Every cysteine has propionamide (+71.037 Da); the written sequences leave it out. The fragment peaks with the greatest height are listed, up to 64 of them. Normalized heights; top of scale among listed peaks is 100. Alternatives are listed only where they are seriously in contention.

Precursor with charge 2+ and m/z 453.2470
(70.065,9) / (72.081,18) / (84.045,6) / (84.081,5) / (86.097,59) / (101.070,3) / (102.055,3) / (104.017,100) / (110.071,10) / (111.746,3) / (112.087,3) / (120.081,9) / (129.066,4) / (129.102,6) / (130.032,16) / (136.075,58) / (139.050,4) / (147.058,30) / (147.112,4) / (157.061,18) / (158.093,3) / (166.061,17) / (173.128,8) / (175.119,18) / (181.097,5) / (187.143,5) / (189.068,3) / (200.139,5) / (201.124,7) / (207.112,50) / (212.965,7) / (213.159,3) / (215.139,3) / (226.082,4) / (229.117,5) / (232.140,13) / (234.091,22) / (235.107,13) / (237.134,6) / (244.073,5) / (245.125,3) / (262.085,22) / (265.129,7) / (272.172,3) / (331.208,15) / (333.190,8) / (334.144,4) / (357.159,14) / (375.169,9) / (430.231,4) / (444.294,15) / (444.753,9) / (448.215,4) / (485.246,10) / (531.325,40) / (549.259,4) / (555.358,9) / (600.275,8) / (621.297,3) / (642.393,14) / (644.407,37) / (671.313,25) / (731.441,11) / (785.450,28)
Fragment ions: 175.12 (y1 +R); 232.14 (y2 +G); 331.21 (y3 +V); 444.29 (y4 +L); 531.33 (y5 +S); 644.41 (y6 +L); 731.44 (y7 +S); 262.09 (b2 +CS); 375.17 (b3 +L); 158.09 (y1-NH3); 244.07 (b2-H2O); 357.16 (b3-H2O); 147.06 (a1); 234.09 (a2); 72.08 (Imm-V); 86.10 (Imm-L/I); 112.09 (Imm-R-NH3)
Peptide: CSLSLVGR [0.99]
Molecular formula: C37H68N12O12S | Monoisotopic mass: 904.4800 Da | Explained intensity: 38% | From protein: Four and a half LIM domains protein 2 (FHL2, Q2KI95) | Residues: 254-261 | Species: Bos taurus | Order not shown by the fragments: none

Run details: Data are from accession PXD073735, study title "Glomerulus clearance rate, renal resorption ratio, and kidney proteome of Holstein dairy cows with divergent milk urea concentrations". Sample organism: Bos taurus. Recorded for this sample: strain: German Holstein; material: kidney cortex and medulla; medium: total mixed ration, 15% crude protein. Enzyme: trypsin. The data come from Q Exactive HF.